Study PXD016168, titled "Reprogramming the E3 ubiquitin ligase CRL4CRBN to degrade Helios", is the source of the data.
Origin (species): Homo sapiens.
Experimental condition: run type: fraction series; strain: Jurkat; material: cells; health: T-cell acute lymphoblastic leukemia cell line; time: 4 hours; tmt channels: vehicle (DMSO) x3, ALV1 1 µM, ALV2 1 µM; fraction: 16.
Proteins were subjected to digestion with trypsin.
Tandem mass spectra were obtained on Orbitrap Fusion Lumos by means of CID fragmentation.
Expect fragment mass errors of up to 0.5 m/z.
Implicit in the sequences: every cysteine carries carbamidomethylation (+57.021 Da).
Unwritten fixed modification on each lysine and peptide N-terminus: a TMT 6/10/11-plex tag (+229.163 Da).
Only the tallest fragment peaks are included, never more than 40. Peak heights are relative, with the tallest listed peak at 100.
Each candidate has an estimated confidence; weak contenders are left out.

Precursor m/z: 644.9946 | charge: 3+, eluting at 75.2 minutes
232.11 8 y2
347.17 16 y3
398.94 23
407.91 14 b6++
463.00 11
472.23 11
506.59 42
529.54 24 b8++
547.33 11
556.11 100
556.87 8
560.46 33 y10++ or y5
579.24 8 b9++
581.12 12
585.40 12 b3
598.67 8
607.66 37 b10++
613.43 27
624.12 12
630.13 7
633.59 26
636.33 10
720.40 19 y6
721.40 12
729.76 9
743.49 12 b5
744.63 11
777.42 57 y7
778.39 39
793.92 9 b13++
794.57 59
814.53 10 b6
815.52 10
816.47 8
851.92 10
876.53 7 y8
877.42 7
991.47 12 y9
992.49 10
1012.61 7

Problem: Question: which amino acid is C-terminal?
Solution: R (arginine).

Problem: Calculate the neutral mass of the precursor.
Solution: 1931.962 Da; that is (m/z − 1.00728) times 3.

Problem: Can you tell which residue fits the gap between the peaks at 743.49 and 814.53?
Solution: Taking the difference yields 71.04, in agreement with alanine (A), residue mass 71.04.

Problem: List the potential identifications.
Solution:
1. EILGTAQS(+27.99)VGCNVDGR, 90%

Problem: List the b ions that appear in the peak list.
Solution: b3, b5, b6, b8, b9, b10 and b13.

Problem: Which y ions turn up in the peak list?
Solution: y2, y3, y6, y7, y8 and y9.